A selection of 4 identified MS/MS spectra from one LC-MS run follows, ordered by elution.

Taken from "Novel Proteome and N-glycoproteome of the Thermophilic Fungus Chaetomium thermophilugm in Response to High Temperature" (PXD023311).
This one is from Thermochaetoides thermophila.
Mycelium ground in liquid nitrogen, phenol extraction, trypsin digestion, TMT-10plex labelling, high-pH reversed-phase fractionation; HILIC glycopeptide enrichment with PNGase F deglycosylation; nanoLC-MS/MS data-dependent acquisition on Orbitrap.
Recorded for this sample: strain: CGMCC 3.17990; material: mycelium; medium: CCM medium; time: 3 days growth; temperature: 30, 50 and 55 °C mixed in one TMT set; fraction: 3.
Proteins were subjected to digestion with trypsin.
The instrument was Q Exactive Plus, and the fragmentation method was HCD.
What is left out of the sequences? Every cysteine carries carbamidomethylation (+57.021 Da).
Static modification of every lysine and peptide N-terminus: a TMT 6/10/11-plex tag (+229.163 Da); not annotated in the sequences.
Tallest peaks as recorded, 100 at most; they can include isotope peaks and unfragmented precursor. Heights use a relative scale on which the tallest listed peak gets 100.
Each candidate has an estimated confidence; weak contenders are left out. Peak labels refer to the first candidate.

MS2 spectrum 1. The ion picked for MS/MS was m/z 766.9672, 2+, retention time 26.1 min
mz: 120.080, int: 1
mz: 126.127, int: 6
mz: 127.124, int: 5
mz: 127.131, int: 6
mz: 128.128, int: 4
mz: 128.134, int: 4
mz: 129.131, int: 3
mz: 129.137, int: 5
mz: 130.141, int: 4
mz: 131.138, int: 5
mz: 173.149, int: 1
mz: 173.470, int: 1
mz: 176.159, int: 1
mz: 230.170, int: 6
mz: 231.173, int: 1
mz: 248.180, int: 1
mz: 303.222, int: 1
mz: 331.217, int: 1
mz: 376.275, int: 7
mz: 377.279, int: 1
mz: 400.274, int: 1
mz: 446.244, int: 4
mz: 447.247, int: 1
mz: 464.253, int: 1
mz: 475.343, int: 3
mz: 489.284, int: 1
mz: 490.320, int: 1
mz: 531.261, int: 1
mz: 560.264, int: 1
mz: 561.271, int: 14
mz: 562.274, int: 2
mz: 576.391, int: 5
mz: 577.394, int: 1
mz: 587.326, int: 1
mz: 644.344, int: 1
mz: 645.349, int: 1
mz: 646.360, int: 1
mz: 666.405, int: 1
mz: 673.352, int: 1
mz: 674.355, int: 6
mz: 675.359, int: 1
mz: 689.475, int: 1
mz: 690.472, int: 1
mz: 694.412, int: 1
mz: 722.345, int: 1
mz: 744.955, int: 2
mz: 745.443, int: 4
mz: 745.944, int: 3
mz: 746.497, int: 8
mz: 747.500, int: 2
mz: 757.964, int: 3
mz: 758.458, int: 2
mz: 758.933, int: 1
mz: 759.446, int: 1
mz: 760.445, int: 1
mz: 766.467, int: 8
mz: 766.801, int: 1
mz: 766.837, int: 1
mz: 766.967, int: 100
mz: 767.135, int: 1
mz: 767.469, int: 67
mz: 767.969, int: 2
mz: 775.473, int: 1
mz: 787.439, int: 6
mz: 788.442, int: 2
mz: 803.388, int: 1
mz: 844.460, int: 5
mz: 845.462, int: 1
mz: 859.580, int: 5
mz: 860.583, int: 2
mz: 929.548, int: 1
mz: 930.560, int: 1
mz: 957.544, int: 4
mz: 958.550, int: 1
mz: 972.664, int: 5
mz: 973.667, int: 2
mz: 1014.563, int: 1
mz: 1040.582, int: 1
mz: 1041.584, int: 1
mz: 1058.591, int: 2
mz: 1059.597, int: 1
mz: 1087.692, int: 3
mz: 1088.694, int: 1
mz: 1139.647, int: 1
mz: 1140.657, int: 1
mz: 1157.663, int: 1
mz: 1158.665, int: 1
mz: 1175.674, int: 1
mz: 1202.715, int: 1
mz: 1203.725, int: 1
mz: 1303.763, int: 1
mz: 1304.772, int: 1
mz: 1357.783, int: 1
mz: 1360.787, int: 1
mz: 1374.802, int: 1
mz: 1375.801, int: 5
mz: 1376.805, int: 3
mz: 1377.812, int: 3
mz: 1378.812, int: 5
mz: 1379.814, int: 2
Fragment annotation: 376.275 y1 +K, 475.343 y2 +V, 576.391 y3 +T, 689.475 y4 +I, 746.497 y5 +G, 859.580 y6 +I, 972.664 y7 +I, 1087.692 y8 +D, 1202.715 y9 +D, 331.217 b1 +T, 446.244 b2 +D, 561.271 b3 +D, 674.355 b4 +I, 787.439 b5 +I, 844.460 b6 +G, 957.544 b7 +I, 1058.591 b8 +T, 1157.663 b9 +V, 1040.582 b8-H2O, 1139.647 b9-H2O, 303.222 a1, 646.360 a4, 759.446 a5, 929.548 a7, 757.964 parent-H2O(2+), 766.967 parent(2+), 230.170 intact tag, 126.127 reporter, 127.124 reporter, 127.131 reporter, 128.128 reporter, 128.134 reporter, 129.131 reporter, 129.137 reporter, 130.141 reporter, 131.138 reporter, 231.173 intact tag iso1, 377.279 y1 iso1, 447.247 b2 iso1, 562.274 b3 iso1, 577.394 y3 iso1, 675.359 b4 iso1, 690.472 y4 iso1, 747.500 y5 iso1, 760.445 a5 iso1, 767.469 parent(2+) iso1, 767.969 parent(2+) iso2, 788.442 b5 iso1, 845.462 b6 iso1, 860.583 y6 iso1, 930.560 a7 iso1, 958.550 b7 iso1, 973.667 y7 iso1, 1041.584 b8-H2O iso1, 1059.597 b8 iso1, 1088.694 y8 iso1, 1140.657 b9-H2O iso1, 1158.665 b9 iso1, 1203.725 y9 iso1
Interpretation: TDDIIGITVK (high, 99%)
Theoretical neutral mass: 1531.9227 Da
Mass error: -1.9 ppm
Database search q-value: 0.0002

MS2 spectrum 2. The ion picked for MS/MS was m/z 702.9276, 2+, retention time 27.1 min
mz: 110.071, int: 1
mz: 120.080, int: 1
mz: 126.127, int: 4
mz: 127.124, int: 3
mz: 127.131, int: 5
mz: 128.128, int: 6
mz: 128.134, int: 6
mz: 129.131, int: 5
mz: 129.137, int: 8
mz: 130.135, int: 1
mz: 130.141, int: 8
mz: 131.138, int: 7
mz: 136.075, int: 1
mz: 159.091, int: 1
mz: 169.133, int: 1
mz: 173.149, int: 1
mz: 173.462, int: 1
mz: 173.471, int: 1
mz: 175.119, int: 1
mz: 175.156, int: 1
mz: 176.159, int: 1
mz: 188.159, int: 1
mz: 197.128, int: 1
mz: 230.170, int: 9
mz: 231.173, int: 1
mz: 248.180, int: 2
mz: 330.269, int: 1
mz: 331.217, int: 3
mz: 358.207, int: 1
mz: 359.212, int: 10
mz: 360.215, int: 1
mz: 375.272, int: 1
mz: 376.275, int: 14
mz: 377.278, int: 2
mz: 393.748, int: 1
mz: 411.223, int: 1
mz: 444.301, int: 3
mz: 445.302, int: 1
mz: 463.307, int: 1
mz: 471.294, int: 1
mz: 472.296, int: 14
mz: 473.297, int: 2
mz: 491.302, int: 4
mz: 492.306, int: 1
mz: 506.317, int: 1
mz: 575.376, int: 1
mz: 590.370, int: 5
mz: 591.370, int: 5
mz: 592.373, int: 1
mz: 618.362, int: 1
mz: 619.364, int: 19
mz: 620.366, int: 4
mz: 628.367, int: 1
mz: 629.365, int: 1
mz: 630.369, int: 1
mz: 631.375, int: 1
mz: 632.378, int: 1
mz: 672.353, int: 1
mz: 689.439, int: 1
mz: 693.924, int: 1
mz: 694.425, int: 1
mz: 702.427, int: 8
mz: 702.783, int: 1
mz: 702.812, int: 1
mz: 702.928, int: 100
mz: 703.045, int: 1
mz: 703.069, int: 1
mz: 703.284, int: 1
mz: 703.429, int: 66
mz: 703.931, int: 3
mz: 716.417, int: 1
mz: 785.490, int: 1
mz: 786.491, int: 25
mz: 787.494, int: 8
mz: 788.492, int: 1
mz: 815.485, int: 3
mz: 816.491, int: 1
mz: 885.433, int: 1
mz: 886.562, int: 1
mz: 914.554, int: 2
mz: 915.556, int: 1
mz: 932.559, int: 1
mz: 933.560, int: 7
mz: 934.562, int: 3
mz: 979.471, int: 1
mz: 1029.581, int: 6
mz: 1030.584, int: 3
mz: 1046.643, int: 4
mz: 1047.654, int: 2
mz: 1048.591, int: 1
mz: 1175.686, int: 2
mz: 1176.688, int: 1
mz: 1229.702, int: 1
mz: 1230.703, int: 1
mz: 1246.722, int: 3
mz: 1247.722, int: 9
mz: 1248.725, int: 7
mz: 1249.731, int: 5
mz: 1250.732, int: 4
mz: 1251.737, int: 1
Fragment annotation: 376.275 y1 +K, 491.302 y2 +D, 590.370 y3 +V, 689.439 y4 +V, 786.491 y5 +P, 393.748 y5(2+), 933.560 y6 +F, 1046.643 y7 +L, 359.212 b1 +E, 472.296 b2 +L, 619.364 b3 +F, 716.417 b4 +P, 815.485 b5 +V, 914.554 b6 +V, 1029.581 b7 +D, 331.217 a1, 444.301 a2, 591.370 a3, 787.494 a5, 886.562 a6, 693.924 parent-H2O(2+), 702.928 parent(2+), 169.133 internal-PV-CO, 197.128 internal-PV, 411.223 internal-PVVD, 120.080 imm(F), 230.170 intact tag, 126.127 reporter, 127.124 reporter, 127.131 reporter, 128.128 reporter, 128.134 reporter, 129.131 reporter, 129.137 reporter, 130.135 reporter, 130.141 reporter, 131.138 reporter, 231.173 intact tag iso1, 360.215 b1 iso1, 377.278 y1 iso1, 445.302 a2 iso1, 473.297 b2 iso1, 492.306 y2 iso1, 592.373 a3 iso1, 620.366 b3 iso1, 694.425 parent-H2O(2+) iso1, 788.492 a5 iso1, 816.491 b5 iso1, 915.556 b6 iso1, 934.562 y6 iso1, 1030.584 b7 iso1, 1047.654 y7 iso1
Interpretation: ELFPVVDK (high, 99%)
Theoretical neutral mass: 1403.8430 Da
Mass error: -1.7 ppm
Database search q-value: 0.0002

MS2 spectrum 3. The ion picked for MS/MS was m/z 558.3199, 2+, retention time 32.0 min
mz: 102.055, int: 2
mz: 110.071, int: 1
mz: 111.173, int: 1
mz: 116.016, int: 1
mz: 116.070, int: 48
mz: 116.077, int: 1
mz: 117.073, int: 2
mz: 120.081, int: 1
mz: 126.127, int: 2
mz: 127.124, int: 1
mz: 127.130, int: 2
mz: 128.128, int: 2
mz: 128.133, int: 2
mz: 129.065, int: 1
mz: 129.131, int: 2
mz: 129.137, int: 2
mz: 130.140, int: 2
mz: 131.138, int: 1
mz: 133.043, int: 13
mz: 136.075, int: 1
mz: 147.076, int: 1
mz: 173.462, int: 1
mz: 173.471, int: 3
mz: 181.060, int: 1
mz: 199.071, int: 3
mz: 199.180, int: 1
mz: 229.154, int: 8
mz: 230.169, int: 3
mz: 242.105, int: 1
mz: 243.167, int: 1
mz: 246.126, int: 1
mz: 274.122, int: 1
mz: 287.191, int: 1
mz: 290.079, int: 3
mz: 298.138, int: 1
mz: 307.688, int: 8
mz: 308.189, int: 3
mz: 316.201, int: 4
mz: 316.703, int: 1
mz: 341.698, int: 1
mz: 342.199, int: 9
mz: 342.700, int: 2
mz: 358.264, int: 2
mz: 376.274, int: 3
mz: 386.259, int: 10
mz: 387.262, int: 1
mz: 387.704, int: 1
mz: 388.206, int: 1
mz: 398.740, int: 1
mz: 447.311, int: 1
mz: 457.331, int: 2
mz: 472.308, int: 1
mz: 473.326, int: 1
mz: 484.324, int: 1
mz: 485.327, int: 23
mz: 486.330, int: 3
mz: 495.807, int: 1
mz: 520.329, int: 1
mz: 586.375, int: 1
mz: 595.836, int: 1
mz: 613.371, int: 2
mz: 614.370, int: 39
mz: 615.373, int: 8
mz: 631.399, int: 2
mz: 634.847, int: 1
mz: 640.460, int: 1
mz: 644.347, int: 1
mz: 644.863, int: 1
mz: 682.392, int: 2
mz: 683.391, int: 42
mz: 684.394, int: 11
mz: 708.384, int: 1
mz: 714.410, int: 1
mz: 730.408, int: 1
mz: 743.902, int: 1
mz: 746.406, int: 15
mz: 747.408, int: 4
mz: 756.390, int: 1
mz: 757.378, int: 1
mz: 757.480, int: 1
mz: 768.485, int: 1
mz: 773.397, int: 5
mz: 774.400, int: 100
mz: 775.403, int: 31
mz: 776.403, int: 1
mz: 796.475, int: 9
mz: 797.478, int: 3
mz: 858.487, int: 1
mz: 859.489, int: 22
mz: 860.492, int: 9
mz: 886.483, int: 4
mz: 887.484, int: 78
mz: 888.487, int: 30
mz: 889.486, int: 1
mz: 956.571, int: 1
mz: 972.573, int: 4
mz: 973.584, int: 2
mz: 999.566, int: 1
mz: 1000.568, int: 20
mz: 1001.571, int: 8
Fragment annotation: 116.070 y1 +P, 229.154 y2 +L, 287.191 b1 +G, 386.259 b2 +V, 485.327 b3 +V, 614.370 b4 +E, 774.400 b5 +C, 887.484 b6 +L, 1000.568 b7 +L, 756.390 b5-H2O, 358.264 a2, 457.331 a3, 586.375 a4, 746.406 a5, 859.489 a6, 972.573 a7, 246.126 internal-CL-CO, 274.122 internal-CL, 290.079 internal-EC, 102.055 imm(E), 133.043 imm(C(cam)), 230.169 intact tag, 126.127 reporter, 127.124 reporter, 127.130 reporter, 128.128 reporter, 128.133 reporter, 129.131 reporter, 129.137 reporter, 130.140 reporter, 131.138 reporter, 117.073 y1 iso1, 387.262 b2 iso1, 486.330 b3 iso1, 615.373 b4 iso1, 747.408 a5 iso1, 775.403 b5 iso1, 776.403 b5 iso2, 860.492 a6 iso1, 888.487 b6 iso1, 889.486 b6 iso2, 973.584 a7 iso1, 1001.571 b7 iso1
Interpretation: GVVECLLP (high, 99%)
Theoretical neutral mass: 1114.6259 Da
Mass error: -0.6 ppm
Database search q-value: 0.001

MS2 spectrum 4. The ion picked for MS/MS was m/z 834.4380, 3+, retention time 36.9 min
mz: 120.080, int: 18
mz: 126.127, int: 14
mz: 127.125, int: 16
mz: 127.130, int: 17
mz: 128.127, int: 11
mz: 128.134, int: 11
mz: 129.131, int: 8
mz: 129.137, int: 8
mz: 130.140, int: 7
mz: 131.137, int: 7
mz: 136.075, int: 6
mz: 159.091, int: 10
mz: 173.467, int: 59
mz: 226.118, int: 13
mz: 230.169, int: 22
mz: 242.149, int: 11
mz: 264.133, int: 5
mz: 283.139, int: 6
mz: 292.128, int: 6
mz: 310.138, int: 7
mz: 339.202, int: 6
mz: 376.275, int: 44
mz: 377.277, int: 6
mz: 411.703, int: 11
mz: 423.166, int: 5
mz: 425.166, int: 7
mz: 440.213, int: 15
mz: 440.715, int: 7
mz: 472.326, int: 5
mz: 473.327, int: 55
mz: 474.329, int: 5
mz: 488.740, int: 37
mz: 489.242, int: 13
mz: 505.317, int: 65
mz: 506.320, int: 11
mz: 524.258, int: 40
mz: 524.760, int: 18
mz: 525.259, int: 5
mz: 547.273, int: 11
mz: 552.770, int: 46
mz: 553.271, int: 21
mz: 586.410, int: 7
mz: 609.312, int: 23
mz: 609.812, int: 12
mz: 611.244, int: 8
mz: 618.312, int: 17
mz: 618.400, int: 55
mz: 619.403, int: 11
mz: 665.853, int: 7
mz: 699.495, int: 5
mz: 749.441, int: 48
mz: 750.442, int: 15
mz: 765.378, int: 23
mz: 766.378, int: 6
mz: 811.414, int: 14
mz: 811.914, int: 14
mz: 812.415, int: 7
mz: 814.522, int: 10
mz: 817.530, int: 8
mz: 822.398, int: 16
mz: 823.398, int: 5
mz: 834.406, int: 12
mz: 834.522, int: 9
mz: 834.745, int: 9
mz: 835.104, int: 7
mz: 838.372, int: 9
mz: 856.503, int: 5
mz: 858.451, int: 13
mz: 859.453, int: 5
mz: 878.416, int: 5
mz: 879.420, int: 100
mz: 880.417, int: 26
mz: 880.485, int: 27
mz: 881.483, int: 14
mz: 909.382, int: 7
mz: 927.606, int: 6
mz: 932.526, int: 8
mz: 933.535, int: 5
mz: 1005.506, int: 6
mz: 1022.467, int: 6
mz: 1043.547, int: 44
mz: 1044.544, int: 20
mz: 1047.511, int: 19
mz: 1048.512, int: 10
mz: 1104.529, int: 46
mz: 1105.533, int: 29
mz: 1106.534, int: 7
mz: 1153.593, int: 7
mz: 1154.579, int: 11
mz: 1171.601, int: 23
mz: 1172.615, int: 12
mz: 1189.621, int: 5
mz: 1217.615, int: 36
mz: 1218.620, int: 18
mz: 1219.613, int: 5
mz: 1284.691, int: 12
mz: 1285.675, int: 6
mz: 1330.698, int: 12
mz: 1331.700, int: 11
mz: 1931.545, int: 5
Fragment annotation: 376.275 y1 +K, 505.317 y2 +E, 618.400 y3 +I, 749.441 y4 +M, 880.485 y5 +M, 1043.547 y6 +Y, 1171.601 y7 +Q, 1284.691 y8 +L, 547.273 b3 +MAD, 618.312 b4 +A, 765.378 b5 +F, 822.398 b6 +G, 879.420 b7 +G, 1047.511 b9 +PA, 1104.529 b10 +G, 1217.615 b11 +L, 1330.698 b12 +L, 1153.593 y7-H2O, 1154.579 y7-NH3, 1189.621 a11, 226.118 internal-GPA, 242.149 internal-LQ, 264.133 internal-QY-CO, 283.139 internal-GGPA, 292.128 internal-QY, 339.202 internal-PAGL, 423.166 internal-QYM, 120.080 imm(F), 136.075 imm(Y), 230.169 intact tag, 126.127 reporter, 127.125 reporter, 127.130 reporter, 128.127 reporter, 128.134 reporter, 129.131 reporter, 129.137 reporter, 130.140 reporter, 131.137 reporter, 377.277 y1 iso1, 506.320 y2 iso1, 619.403 y3 iso1, 750.442 y4 iso1, 766.378 b5 iso1, 823.398 b6 iso1, 880.417 b7 iso1, 881.483 y5 iso1, 1044.544 y6 iso1, 1048.512 b9 iso1, 1105.533 b10 iso1, 1106.534 b10 iso2, 1218.620 b11 iso1, 1219.613 b11 iso2, 1331.700 b12 iso1
Interpretation: MADAFGGPAGLLQYMMIEK (high, 99%)
Theoretical neutral mass: 2500.2934 Da
Mass error: -0.5 ppm
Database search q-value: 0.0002